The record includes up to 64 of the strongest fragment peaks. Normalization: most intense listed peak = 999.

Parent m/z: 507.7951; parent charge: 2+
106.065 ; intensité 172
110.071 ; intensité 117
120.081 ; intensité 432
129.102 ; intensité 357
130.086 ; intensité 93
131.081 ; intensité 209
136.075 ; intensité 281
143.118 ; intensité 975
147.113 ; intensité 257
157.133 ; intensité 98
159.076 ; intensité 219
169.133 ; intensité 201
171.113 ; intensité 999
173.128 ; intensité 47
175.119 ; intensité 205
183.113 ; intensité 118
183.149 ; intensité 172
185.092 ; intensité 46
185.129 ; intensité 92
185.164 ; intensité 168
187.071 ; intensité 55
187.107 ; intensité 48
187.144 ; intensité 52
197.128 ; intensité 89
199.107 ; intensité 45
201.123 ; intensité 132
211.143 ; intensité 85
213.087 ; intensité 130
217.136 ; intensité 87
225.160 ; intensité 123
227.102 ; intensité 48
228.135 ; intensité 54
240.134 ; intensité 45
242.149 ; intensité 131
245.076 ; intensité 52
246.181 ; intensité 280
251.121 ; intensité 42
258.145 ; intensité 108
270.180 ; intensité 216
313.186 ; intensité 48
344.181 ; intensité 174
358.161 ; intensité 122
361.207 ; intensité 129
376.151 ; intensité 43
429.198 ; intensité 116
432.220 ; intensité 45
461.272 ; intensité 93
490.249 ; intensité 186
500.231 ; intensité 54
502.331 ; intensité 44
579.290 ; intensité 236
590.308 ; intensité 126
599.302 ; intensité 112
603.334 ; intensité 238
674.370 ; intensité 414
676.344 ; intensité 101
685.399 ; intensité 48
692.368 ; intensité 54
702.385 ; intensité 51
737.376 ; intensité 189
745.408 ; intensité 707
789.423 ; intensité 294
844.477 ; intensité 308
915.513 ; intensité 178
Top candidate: VAVAALEDVK
Confidence: almost certain, 99%
Modified residues: none | Chemical formula: C45H79N11O15 | Theoretical neutral mass: 1013.5757 Da | Precursor error: -0.1 ppm | Intensity explained: 55% | Cleavages seen: 9 of 9 | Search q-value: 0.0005 | Neutral mass: 1013.576 Da
Matched peaks: y1 = 147.113, y2 = 246.181, y3 = 361.207, y4 = 490.249, y5 = 603.334, y6 = 674.370, y7 = 745.408, y8 = 844.477, y9 = 915.513, b2 = 171.113, b3 = 270.180, y1-H2O = 129.102, y1-NH3 = 130.086, y3-NH3 = 344.181, a2 = 143.118, internal AL-CO = 157.133, internal AL = 185.129, internal AVA = 242.149, internal ED = 245.076, internal AVAA = 313.186, internal LED = 358.161, internal ALED = 429.198

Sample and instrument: Proteolytic enzyme: trypsin. The mass spectrometer used for acquisition was Q Exactive.